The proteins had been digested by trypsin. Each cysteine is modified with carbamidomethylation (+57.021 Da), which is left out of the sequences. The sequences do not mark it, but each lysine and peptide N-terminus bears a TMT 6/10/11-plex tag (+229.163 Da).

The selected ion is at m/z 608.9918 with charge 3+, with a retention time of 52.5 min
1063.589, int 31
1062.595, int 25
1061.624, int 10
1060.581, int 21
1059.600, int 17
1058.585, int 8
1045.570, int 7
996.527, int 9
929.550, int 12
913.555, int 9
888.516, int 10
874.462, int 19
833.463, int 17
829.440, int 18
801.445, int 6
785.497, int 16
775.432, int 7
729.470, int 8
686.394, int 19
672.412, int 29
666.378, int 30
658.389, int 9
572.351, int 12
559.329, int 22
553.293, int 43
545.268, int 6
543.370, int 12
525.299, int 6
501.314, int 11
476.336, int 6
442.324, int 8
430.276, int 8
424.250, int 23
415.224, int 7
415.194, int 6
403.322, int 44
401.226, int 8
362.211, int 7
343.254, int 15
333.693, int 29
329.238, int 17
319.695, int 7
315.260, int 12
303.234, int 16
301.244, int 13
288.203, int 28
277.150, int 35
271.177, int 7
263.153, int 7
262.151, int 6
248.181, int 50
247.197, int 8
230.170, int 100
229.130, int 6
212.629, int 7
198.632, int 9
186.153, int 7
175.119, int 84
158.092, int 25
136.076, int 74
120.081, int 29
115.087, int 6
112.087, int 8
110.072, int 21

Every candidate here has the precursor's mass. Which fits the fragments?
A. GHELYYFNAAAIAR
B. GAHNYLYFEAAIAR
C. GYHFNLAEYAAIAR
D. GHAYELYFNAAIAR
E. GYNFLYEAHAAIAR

A fits best. Matched b and y ions by option: 15 for A, 3 for B, 3 for C, 5 for D and 4 for E.

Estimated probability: 99%
Peak assignments: y1+ +R 175.119, y4+ +AIA 430.276, y5+ +A 501.314, y6+ +A 572.351, y7+ +N 686.394, y8+ +F 833.463, y9+ +Y 996.527, b2+ +GH 424.250, b2++ 212.629, b3+ +E 553.293, b3++ 277.150, b4+ +L 666.378, b4++ 333.693, b5+ +Y 829.440, b5++ 415.224, y1-NH3+ 158.092, y2-NH3+ 229.130, a3+ 525.299, a5+ 801.445, imm(H) 110.072, imm(R-NH3) 112.087, imm(F) 120.081, imm(Y) 136.076, whole tag 230.170
Apparently also in the isolation window: VITVSAELR (2+, m/z 608.88): y2+ 288.203, b2+ 442.324, b3+ 543.370, b5+ 729.470, y7+ 775.432, y8+ 888.516, b7+ 929.550